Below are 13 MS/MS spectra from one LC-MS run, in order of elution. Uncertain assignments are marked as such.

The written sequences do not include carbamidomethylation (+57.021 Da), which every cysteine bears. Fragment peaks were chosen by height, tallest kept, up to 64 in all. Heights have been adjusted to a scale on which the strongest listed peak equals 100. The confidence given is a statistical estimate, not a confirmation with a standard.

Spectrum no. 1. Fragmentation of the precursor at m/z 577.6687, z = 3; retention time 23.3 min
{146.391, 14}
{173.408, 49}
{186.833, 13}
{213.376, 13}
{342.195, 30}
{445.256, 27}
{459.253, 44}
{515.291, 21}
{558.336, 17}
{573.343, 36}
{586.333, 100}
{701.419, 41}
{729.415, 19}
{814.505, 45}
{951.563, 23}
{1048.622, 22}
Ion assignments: 701.419 -> y7 | 814.505 -> y8 | 951.563 -> y9 | 1048.622 -> y10 | 573.343 -> y11²⁺ | 515.291 -> b5 | 586.333 -> b6 | 342.195 -> b7²⁺ | 459.253 -> b9²⁺ | 558.336 -> a6 | 445.256 -> internal PPHL
Interpretation: RGTTVAPPHLVVTTGPK (0.90)
Molecular formula: C77H131N23O22 | Intensity explained: 79% | Cleavages seen: 6 of 16 | Measured neutral mass: 1729.984 Da

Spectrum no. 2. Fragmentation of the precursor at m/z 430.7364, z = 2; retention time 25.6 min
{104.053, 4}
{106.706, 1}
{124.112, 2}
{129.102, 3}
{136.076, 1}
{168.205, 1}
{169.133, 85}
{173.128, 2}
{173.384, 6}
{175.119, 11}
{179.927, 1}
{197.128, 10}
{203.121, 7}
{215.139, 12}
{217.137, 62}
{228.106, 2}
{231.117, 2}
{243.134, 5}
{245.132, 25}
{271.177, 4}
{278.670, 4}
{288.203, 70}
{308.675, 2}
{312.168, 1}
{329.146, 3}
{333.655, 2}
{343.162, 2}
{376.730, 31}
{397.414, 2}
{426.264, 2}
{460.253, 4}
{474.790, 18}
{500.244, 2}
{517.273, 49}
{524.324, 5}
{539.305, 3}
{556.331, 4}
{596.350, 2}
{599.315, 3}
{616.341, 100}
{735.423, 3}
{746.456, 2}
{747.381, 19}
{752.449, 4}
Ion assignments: 175.119 -> y1 | 288.203 -> y2 | 460.253 -> y4 | 517.273 -> y5 | 616.341 -> y6 | 308.675 -> y6²⁺ | 747.381 -> y7 | 245.132 -> b2 | 271.177 -> y2-NH3 | 500.244 -> y5-NH3 | 599.315 -> y6-NH3 | 217.137 -> a2 | 203.121 -> internal MV-CO | 231.117 -> internal MV | 329.146 -> internal VGGD | 343.162 -> internal GGDL | 104.053 -> imm M
Interpretation: LMVGGDLR (0.99)
Molecular formula: C36H65N11O11S | Intensity explained: 63% | Cleavages seen: 6 of 7 | Measured neutral mass: 859.458 Da

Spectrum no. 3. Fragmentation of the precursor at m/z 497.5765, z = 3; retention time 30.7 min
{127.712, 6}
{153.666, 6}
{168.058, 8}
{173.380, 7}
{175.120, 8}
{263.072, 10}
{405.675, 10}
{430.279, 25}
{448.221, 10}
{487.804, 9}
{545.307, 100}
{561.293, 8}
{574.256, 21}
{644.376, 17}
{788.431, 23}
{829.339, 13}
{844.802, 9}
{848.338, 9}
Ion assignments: 175.120 -> y1 | 430.279 -> y4 | 545.307 -> y5 | 644.376 -> y6 | 788.431 -> y8 | 263.072 -> b2 | 574.256 -> b5 | 829.339 -> b8-H2O
Interpretation: M[+15.9949]DTPIEGSVDAIAR (0.99)
Molecular formula: C61H103N17O24S | Intensity explained: 72% | Cleavages seen: 7 of 13 | Measured neutral mass: 1489.708 Da

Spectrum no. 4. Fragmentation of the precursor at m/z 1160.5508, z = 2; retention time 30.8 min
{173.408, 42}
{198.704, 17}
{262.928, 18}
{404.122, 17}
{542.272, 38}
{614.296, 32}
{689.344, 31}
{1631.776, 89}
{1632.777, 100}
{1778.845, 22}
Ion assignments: 1631.776 -> y15 | 1778.845 -> y16 | 542.272 -> b5 | 689.344 -> b6 | 1632.777 -> y15+i
Interpretation: YGLHAFPEAEVITYDGTHGSR (0.60)
Measured neutral mass: 2319.087 Da

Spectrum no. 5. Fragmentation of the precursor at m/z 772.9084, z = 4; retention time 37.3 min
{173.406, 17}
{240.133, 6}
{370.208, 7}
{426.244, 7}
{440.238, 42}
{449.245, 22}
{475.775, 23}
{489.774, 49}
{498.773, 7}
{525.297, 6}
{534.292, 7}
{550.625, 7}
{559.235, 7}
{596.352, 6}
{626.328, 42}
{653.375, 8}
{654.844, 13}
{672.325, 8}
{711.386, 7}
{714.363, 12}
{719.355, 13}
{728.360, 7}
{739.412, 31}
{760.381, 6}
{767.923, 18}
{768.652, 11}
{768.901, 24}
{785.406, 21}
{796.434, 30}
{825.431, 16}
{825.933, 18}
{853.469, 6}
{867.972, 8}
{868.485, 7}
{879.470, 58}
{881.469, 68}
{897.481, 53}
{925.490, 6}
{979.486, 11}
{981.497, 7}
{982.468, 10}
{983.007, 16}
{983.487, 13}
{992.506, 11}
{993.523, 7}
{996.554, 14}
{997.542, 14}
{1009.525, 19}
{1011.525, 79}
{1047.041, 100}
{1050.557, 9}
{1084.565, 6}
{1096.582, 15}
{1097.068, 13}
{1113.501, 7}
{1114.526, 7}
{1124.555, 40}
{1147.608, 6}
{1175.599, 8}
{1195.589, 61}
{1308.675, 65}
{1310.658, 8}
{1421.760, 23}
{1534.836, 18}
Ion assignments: 596.352 -> y6 | 653.375 -> y7 | 881.469 -> y9 | 1009.525 -> y10 | 1124.555 -> y11 | 1195.589 -> y12 | 1308.675 -> y13 | 654.844 -> y13²⁺ | 1421.760 -> y14 | 711.386 -> y14²⁺ | 1534.836 -> y15 | 767.923 -> y15²⁺ | 867.972 -> y17²⁺ | 925.490 -> y18²⁺ | 983.007 -> y19²⁺ | 1011.525 -> y20²⁺ | 1047.041 -> y21²⁺ | 1096.582 -> y22²⁺ | 1175.599 -> y24²⁺ | 626.328 -> b6 | 739.412 -> b7 | 370.208 -> b7²⁺ | 796.434 -> b8 | 897.481 -> b9 | 449.245 -> b9²⁺ | 996.554 -> b10 | 498.773 -> b10²⁺ | 534.292 -> b11²⁺ | 728.360 -> b15²⁺ | 981.497 -> b30³⁺ | 992.506 -> y10-NH3 | 879.470 -> b9-H2O | 440.238 -> b9-H2O²⁺ | 489.774 -> b10-H2O²⁺ | 1050.557 -> b11-NH3 | 525.297 -> b11-H2O²⁺ | 719.355 -> b15-H2O²⁺ | 825.431 -> b17-H2O²⁺ | 825.933 -> b17-NH3²⁺ | 768.652 -> precursor-NH3⁴⁺ | 768.901 -> precursor-NH3⁴⁺+i
Interpretation: TRPDGVLGTVAGDDTVLILADQPMGGAHLAK (0.99)
Molecular formula: C133H222N38O44S | Intensity explained: 82% | Cleavages seen: 20 of 30 | Measured neutral mass: 3087.604 Da

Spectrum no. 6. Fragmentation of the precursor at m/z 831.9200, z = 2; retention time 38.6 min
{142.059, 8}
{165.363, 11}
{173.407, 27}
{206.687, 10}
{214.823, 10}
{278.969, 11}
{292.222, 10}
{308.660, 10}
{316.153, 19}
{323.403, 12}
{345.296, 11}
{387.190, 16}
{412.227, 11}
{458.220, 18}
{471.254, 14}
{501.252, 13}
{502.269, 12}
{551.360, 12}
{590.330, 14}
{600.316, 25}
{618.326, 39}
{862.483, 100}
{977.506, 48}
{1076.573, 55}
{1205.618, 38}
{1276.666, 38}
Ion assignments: 862.483 -> y8 | 977.506 -> y9 | 1076.573 -> y10 | 1205.618 -> y11 | 1276.666 -> y12 | 316.153 -> b3 | 387.190 -> b4 | 458.220 -> b5
Interpretation: SDLAAEVDPLFSTAAR (0.90)
Molecular formula: C72H115N19O26 | Intensity explained: 56% | Cleavages seen: 6 of 15 | Measured neutral mass: 1661.825 Da

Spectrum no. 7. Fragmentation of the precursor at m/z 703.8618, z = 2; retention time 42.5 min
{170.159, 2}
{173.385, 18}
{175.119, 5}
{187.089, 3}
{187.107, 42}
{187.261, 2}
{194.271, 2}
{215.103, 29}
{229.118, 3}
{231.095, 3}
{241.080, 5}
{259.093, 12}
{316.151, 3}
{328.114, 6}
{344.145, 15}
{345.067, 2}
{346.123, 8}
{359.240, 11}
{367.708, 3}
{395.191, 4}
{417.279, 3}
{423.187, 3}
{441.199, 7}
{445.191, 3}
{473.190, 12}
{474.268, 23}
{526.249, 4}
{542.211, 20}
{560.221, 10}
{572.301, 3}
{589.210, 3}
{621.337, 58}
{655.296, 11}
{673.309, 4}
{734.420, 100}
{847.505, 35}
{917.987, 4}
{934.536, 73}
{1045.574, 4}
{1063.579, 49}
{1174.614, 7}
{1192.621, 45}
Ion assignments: 175.119 -> y1 | 359.240 -> y3 | 474.268 -> y4 | 621.337 -> y5 | 734.420 -> y6 | 847.505 -> y7 | 934.536 -> y8 | 1063.579 -> y9 | 1192.621 -> y10 | 215.103 -> b2 | 344.145 -> b3 | 473.190 -> b4 | 560.221 -> b5 | 673.309 -> b6 | 1045.574 -> y9-H2O | 1174.614 -> y10-H2O | 542.211 -> b5-H2O | 655.296 -> b6-H2O | 187.107 -> a2 | 316.151 -> a3 | 445.191 -> a4 | 229.118 -> internal VE | 241.080 -> internal EE-H2O | 259.093 -> internal EE | 328.114 -> internal EES-H2O | 346.123 -> internal EES
Interpretation: DVEESILFDAIR (0.99)
Molecular formula: C62H99N15O22 | Intensity explained: 90% | Cleavages seen: 9 of 11 | Measured neutral mass: 1405.709 Da

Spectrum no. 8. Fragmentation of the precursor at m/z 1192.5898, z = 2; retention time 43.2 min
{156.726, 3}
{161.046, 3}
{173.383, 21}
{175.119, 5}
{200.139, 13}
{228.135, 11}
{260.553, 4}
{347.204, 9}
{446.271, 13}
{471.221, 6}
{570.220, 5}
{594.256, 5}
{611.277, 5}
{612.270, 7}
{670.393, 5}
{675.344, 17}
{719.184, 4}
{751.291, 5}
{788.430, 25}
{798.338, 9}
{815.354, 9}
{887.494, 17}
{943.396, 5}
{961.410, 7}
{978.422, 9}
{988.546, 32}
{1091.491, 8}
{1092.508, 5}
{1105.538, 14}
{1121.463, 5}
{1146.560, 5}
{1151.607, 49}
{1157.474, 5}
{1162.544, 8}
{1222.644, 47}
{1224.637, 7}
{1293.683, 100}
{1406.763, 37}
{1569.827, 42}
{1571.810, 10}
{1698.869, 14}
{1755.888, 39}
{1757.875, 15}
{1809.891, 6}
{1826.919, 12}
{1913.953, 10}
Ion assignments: 175.119 -> y1 | 347.204 -> y3 | 446.271 -> y4 | 675.344 -> y6 | 788.430 -> y7 | 887.494 -> y8 | 988.546 -> y9 | 1151.607 -> y10 | 1222.644 -> y11 | 1293.683 -> y12 | 1406.763 -> y13 | 1569.827 -> y14 | 1698.869 -> y15 | 1755.888 -> y16 | 1826.919 -> y17 | 1913.953 -> y18 | 228.135 -> b2 | 471.221 -> b5 | 815.354 -> b9 | 978.422 -> b10 | 1091.491 -> b11 | 1162.544 -> b12 | 1809.891 -> y17-NH3 | 611.277 -> b7-H2O | 612.270 -> b7-NH3 | 200.139 -> a2
Interpretation: NIGADSAGEYIAAYTVINDVTAR (0.99)
Molecular formula: C103H162N28O37 | Intensity explained: 79% | Cleavages seen: 17 of 22 | Measured neutral mass: 2383.165 Da

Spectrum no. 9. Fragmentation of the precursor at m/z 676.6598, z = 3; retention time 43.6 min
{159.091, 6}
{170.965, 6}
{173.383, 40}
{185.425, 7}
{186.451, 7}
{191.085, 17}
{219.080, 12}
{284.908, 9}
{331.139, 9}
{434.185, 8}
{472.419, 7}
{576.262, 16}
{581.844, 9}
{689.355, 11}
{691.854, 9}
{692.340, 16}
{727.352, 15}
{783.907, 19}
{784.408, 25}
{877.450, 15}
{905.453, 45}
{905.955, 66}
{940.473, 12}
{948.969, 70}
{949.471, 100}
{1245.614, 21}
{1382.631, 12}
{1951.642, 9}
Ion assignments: 576.262 -> y5 | 689.355 -> y6 | 1245.614 -> y10 | 727.352 -> y12²⁺ | 783.907 -> y13²⁺ | 905.453 -> y15²⁺ | 948.969 -> y16²⁺ | 219.080 -> b2 | 784.408 -> y7-H2O | 191.085 -> a2 | 331.139 -> internal SGW | 159.091 -> imm W | 905.955 -> y15²⁺+i | 949.471 -> y16²⁺+i
Interpretation: MSGWLAHWQELLDQDAK (0.90)
Molecular formula: C91H134N24O27S | Intensity explained: 72% | Cleavages seen: 7 of 16 | Measured neutral mass: 2026.958 Da

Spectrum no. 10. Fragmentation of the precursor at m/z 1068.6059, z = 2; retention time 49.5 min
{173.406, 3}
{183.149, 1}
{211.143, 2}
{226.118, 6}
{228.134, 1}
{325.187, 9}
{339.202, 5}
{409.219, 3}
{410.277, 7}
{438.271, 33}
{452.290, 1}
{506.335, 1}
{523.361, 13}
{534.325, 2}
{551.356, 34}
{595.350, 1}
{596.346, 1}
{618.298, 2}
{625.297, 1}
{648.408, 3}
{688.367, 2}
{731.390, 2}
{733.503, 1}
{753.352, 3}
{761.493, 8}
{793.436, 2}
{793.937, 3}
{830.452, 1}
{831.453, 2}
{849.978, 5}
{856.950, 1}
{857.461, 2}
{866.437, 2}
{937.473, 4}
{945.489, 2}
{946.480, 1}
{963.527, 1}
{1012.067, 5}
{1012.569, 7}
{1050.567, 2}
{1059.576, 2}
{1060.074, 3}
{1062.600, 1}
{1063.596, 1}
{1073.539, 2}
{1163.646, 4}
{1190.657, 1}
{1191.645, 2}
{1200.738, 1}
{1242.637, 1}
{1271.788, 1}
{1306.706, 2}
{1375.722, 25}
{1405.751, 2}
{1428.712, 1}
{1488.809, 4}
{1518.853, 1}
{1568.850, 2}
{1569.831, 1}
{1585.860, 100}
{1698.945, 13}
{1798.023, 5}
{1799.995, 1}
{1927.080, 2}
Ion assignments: 409.219 -> y3 | 625.297 -> y5 | 753.352 -> y6 | 866.437 -> y7 | 937.473 -> y8 | 1050.567 -> y9 | 1163.646 -> y10 | 1375.722 -> y12 | 688.367 -> y12²⁺ | 1488.809 -> y13 | 1585.860 -> y14 | 793.436 -> y14²⁺ | 1698.945 -> y15 | 849.978 -> y15²⁺ | 1798.023 -> y16 | 963.527 -> y17²⁺ | 1012.067 -> y18²⁺ | 211.143 -> b2 | 339.202 -> b3 | 438.271 -> b4 | 551.356 -> b5 | 648.408 -> b6 | 761.493 -> b7 | 1568.850 -> y14-NH3 | 534.325 -> b5-NH3 | 183.149 -> a2 | 410.277 -> a4 | 523.361 -> a5 | 733.503 -> a7 | 226.118 -> internal PQ | 228.134 -> internal QV | 325.187 -> internal PQV | 793.937 -> y14²⁺+i | 1012.569 -> y18²⁺+i
Interpretation: LPQVLPLPDLIAIQTDSFR (0.99)
Molecular formula: C99H162N24O28 | Intensity explained: 87% | Cleavages seen: 14 of 18 | Measured neutral mass: 2135.197 Da

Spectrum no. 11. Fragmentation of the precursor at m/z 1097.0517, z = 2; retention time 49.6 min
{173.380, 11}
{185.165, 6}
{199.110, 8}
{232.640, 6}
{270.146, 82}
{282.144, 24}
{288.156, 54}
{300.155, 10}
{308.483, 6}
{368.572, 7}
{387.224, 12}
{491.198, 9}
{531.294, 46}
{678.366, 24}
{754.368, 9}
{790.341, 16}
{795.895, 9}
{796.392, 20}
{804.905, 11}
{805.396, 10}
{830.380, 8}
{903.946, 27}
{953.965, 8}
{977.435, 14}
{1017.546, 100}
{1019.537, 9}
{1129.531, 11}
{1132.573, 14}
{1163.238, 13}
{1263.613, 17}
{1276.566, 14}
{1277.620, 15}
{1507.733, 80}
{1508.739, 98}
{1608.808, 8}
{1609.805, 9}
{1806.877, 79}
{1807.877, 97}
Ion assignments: 531.294 -> y4 | 678.366 -> y5 | 1017.546 -> y8 | 1132.573 -> y9 | 1263.613 -> y10 | 1507.733 -> y12 | 754.368 -> y12²⁺ | 1806.877 -> y15 | 903.946 -> y15²⁺ | 288.156 -> b3 | 387.224 -> b4 | 795.895 -> y13-H2O²⁺ | 270.146 -> b3-H2O | 199.110 -> internal PT | 282.144 -> internal PTT-H2O | 300.155 -> internal PTT | 491.198 -> internal PFMD | 1508.739 -> y12+i | 1807.877 -> y15+i
Interpretation: SSIVPTTPFMDPEIFPWTK (0.99)
Molecular formula: C104H153N21O29S | Intensity explained: 80% | Cleavages seen: 8 of 18 | Measured neutral mass: 2192.089 Da

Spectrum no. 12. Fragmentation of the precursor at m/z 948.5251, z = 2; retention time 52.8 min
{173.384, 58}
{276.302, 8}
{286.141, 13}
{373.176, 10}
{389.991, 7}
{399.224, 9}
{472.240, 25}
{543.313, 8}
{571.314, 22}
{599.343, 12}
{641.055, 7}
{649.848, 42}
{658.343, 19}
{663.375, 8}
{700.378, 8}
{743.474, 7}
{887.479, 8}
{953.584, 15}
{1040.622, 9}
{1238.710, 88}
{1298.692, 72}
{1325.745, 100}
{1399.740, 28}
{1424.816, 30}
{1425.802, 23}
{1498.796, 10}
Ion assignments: 953.584 -> y10 | 1040.622 -> y11 | 1238.710 -> y13 | 1325.745 -> y14 | 663.375 -> y14²⁺ | 1424.816 -> y15 | 373.176 -> b4 | 472.240 -> b5 | 571.314 -> b6 | 658.343 -> b7 | 543.313 -> a6
Interpretation: SGVEVVSPTSPLGQALVGAK (0.90)
Molecular formula: C83H142N22O28 | Intensity explained: 52% | Cleavages seen: 6 of 19 | Measured neutral mass: 1895.036 Da
Further peaks fit a co-eluting peptide: DGIIVTPPLSAGCLAGVTR (2+, m/z 949.01): 286.141 -> b3 | 399.224 -> b4 | 599.343 -> b6 | 1298.692 -> y13 | 1399.740 -> y14

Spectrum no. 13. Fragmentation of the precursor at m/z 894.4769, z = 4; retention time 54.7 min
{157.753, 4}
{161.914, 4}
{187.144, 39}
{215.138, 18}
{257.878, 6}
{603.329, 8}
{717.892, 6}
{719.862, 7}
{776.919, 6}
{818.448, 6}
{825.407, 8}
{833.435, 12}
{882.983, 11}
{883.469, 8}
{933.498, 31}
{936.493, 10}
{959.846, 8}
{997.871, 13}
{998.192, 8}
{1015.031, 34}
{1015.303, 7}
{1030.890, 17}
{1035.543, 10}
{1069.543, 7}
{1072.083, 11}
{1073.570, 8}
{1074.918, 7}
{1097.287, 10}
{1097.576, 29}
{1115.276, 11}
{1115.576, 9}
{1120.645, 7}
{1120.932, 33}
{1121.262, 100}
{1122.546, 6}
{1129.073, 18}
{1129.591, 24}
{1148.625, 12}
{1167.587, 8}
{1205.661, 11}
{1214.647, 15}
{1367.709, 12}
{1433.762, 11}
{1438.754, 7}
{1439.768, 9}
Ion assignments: 825.407 -> y7 | 1167.587 -> y10 | 1367.709 -> y12 | 1438.754 -> y13 | 719.862 -> y13²⁺ | 833.435 -> y15²⁺ | 882.983 -> y16²⁺ | 933.498 -> y17²⁺ | 1015.031 -> y18²⁺ | 1129.073 -> y20²⁺ | 959.846 -> y26³⁺ | 1073.570 -> y29³⁺ | 1120.932 -> y31³⁺ | 215.138 -> b2 | 1035.543 -> b10 | 1148.625 -> b11 | 1205.661 -> b12 | 603.329 -> b12²⁺ | 1433.762 -> b14 | 187.144 -> a2 | 1120.645 -> a11 | 1121.262 -> y31³⁺+i | 1439.768 -> y13+i
Interpretation: TLAAEVIAHELGLDLYTVNLATVVDKYVGETEK (0.99)
Molecular formula: C161H260N38O53 | Intensity explained: 65% | Cleavages seen: 16 of 32 | Measured neutral mass: 3573.878 Da

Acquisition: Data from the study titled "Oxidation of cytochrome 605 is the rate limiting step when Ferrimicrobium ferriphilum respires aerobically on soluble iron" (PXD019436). The sample comes from Ferrimicrobium acidiphilum DSM 19497. Recorded for this sample: strain: DSM 19497; material: cells. Proteolytic enzyme: trypsin. The instrument in this experiment was Orbitrap Fusion; ions were fragmented by HCD.